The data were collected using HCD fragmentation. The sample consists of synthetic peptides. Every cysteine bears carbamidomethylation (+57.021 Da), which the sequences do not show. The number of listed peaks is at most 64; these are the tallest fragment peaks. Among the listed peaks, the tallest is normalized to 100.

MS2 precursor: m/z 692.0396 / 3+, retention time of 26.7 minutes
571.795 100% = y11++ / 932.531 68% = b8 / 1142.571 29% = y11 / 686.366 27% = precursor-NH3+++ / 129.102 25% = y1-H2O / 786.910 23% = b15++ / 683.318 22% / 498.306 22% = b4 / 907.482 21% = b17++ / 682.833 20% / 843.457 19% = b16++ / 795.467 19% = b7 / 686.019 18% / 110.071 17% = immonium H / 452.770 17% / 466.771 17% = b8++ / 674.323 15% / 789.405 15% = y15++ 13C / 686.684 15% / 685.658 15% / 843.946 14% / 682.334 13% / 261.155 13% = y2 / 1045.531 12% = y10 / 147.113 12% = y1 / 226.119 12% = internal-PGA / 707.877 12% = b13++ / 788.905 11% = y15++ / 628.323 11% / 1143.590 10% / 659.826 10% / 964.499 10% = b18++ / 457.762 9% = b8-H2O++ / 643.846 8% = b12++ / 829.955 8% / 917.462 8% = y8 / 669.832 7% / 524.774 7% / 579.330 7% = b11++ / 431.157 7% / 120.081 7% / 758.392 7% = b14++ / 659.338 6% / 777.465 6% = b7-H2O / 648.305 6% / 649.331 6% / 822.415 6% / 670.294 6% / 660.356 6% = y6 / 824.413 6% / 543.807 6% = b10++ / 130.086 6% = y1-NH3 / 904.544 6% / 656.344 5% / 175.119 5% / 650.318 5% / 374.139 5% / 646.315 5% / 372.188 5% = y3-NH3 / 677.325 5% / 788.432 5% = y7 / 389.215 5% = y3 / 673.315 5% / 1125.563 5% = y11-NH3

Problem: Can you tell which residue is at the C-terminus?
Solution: It is lysine (K).

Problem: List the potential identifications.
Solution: LLRDPLSHPGAEQTGIQNK (0.99)

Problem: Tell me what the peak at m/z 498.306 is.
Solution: The identity of the m/z 498.306 peak is b4: the first 4 residues (LLRD), charge 1+.

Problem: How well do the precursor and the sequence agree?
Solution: Against the calculated m/z of 692.0395, the error is +0.1 ppm.